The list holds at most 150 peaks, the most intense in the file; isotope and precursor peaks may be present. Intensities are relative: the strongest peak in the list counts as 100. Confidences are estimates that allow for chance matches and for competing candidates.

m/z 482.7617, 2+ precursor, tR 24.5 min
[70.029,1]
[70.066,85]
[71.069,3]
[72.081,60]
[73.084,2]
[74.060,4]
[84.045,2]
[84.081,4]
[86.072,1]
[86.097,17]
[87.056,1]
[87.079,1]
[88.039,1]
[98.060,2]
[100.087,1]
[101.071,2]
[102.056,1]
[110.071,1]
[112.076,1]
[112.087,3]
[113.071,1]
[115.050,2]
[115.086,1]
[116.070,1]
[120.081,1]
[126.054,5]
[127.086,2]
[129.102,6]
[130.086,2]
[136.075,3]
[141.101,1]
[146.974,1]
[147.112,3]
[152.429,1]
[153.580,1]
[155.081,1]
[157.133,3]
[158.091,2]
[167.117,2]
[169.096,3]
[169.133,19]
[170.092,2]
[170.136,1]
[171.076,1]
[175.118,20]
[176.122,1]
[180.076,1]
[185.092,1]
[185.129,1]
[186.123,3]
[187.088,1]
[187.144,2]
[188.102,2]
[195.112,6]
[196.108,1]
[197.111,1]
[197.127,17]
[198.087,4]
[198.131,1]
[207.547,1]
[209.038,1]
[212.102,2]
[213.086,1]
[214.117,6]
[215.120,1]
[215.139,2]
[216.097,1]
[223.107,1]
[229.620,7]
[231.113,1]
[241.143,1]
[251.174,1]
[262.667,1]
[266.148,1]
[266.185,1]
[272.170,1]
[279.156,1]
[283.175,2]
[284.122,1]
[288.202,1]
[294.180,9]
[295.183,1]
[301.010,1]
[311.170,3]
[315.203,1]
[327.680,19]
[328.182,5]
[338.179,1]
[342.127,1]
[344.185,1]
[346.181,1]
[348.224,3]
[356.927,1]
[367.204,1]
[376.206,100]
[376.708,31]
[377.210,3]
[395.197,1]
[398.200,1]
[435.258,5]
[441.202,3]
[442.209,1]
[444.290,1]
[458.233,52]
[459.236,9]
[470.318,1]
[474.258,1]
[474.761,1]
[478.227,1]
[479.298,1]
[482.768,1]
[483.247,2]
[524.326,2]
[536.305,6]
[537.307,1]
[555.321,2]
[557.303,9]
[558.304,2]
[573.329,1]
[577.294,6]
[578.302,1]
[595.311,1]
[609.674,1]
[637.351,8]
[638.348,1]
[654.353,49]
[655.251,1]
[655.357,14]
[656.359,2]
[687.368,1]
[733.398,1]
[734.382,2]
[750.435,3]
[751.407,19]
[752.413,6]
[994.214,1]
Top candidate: GGVPPVPADR (confidence 0.99)
Matched intensity: 79%
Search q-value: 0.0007
Organism: Nitrospira moscoviensis
Measured neutral mass: 963.509 Da
Order taken from the database: P7-D9
Labelled peaks: 70.066 (imm(P)), 71.069 (imm(P) isotope), 72.081 (imm(V)), 73.084 (imm(V) isotope), 87.056 (a2), 88.039 (imm(D)), 112.087 (imm(R-NH3)), 115.050 (b2), 141.101 (internal PA-CO), 158.091 (y1-NH3), 167.117 (internal PP-CO), 169.096 (internal PA), 169.133 (internal VP-CO), 170.136 (internal VP-CO isotope), 175.118 (y1), 176.122 (y1 isotope), 186.123 (a3), 195.112 (internal PP), 196.108 (b3-H2O), 197.127 (internal VP), 198.131 (internal VP isotope), 214.117 (b3), 215.120 (b3 isotope), 279.156 (y5++), 283.175 (a4), 284.122 (internal PAD), 294.180 (internal VPP), 295.183 (internal VPP isotope), 311.170 (b4), 327.680 (y6++), 328.182 (y6++ isotope), 367.204 (y7-H2O++), 376.206 (y7++), 376.708 (y7++ isotope), 377.210 (y7++ 2nd isotope), 441.202 (y4-NH3), 442.209 (y4-NH3 isotope), 458.233 (y4), 459.236 (y4 isotope), 557.303 (y5), 558.304 (y5 isotope), 577.294 (internal PPVPAD), 578.302 (internal PPVPAD isotope), 654.353 (y6), 655.357 (y6 isotope), 656.359 (y6 2nd isotope), 733.398 (y7-H2O), 734.382 (y7-NH3), 751.407 (y7), 752.413 (y7 isotope)

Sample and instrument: Origin (species): Nitrospira moscoviensis. Recorded for this sample: run type: fraction series; strain: M-1; genome: NZ_CP011801.1; material: cells; medium: NOB mineral salts medium with nitrite; setting: membrane bioreactor, steady state; extract: soluble protein fraction, high pH reversed-phase fractionated; fraction: high pH fraction 2. Peptides were produced with trypsin as the protease. These spectra were measured on Q Exactive.